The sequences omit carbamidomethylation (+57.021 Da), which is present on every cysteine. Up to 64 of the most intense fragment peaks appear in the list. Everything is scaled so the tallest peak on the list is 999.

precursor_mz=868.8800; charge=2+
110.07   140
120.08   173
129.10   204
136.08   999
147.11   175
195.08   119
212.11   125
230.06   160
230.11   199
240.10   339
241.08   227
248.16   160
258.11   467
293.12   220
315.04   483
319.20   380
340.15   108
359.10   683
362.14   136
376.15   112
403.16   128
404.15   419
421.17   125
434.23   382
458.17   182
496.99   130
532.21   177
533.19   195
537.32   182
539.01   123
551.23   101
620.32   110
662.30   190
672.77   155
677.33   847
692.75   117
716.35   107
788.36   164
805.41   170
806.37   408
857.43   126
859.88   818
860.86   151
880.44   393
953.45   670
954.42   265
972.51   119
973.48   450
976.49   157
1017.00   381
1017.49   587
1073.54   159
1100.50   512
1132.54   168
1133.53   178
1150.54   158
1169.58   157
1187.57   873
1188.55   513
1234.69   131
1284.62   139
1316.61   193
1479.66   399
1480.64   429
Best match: QEYESFFEGWDATK (0.99)
Chemical formula: C80H105N17O27 | Monoisotopic mass: 1735.7366 Da | Bond coverage: 11 of 13 | Protein match: Receptor-type tyrosine-protein phosphatase U (PTPRU, Q92729) | Position in protein: 896-909 | Organism: Homo sapiens
Matched peaks: 120.08 imm(F) | 129.10 y1-H2O | 136.08 imm(Y) | 147.11 y1 | 230.11 a2 | 240.10 b2-H2O | 241.08 b2-NH3 | 248.16 y2 | 258.11 b2 | 293.12 internal EY | 319.20 y3 | 403.16 b3-H2O | 404.15 b3-NH3 | 421.17 b3 | 434.23 y4 | 532.21 b4-H2O | 533.19 b4-NH3 | 620.32 y5 | 677.33 y6 | 788.36 y7-H2O | 806.37 y7 | 859.88 p-H2O^2 | 953.45 y8 | 1100.50 y9 | 1316.61 y11 | 1479.66 y12

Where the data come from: Sampled organism(s): Homo sapiens. The protein sample was treated with trypsin for digestion. Fragmented by HCD.